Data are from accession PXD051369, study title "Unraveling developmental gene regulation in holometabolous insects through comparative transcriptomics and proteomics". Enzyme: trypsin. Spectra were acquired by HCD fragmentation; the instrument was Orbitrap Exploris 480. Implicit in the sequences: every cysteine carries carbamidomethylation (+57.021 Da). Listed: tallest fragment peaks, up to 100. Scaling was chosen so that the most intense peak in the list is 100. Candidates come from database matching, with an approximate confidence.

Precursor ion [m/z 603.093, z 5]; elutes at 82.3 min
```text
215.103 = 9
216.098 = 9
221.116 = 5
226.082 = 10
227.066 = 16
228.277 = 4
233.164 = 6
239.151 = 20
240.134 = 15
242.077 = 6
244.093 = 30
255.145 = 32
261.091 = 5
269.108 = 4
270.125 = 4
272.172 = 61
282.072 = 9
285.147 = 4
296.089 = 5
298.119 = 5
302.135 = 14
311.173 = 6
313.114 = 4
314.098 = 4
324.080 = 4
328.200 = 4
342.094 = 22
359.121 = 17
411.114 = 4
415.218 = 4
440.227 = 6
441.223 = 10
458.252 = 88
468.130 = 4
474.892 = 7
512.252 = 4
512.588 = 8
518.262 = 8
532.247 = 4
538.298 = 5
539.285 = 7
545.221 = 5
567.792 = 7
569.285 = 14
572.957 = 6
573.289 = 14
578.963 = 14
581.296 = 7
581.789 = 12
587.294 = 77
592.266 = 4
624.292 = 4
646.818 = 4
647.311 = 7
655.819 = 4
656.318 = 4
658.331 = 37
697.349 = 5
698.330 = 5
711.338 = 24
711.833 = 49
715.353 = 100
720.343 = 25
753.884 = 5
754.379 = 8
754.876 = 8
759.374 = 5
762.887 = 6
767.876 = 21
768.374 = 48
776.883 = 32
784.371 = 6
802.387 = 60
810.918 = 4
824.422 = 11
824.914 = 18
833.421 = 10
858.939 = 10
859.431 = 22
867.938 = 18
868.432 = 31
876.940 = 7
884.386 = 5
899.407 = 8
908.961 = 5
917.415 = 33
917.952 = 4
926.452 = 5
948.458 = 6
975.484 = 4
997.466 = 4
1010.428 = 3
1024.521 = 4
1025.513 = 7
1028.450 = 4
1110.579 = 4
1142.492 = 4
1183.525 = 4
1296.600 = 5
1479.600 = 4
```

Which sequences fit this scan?
QKAEVYSHVHMELISVDQDSGAEWPR
Estimated confidence: 0.99
Other candidates: none in contention

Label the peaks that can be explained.
mz,ion
215.10,internal-VD
216.10,internal-SGA
221.12,y(3)-NH3++
239.15,b(2)-H2O
240.13,b(2)-NH3
244.09,internal-DQ
255.15,y(2)-NH3
261.09,internal-ME
269.11,internal-HM
272.17,y(2)
285.15,y(4)-H2O++
302.14,internal-SVD
311.17,b(3)-NH3
328.20,b(3)
359.12,internal-DQD
415.22,internal-ISVD
441.22,y(3)-NH3
458.25,y(3)
518.26,b(13)+++
538.30,b(5)-H2O
539.29,b(5)-NH3
569.29,y(4)-H2O
581.30,b(10)-H2O++
581.79,b(10)-NH3++
587.29,y(4)
646.82,b(11)-H2O++
647.31,b(11)-NH3++
655.82,b(11)++
656.32,b(11)++ isotope
658.33,y(5)
697.35,y(6)-H2O
698.33,y(6)-NH3
711.34,b(12)-H2O++
711.83,b(12)-NH3++
715.35,y(6)
720.34,b(12)++
767.88,b(13)-H2O++
768.37,b(13)-NH3++
776.88,b(13)++
784.37,y(7)-H2O
802.39,y(7)
824.42,b(14)-H2O++
824.91,b(14)-NH3++
833.42,b(14)++
867.94,b(15)-H2O++
868.43,b(15)-NH3++
876.94,b(15)++
899.41,y(8)-H2O
917.42,y(8)
975.48,b(17)-NH3++
1024.52,b(9)-H2O
1025.51,b(9)-NH3
1028.45,y(9)-NH3
1142.49,y(10)-H2O

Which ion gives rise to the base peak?
The signal at m/z 715.353 corresponds to y(6), namely the last 6 residues (GAEWPR), charge 1+.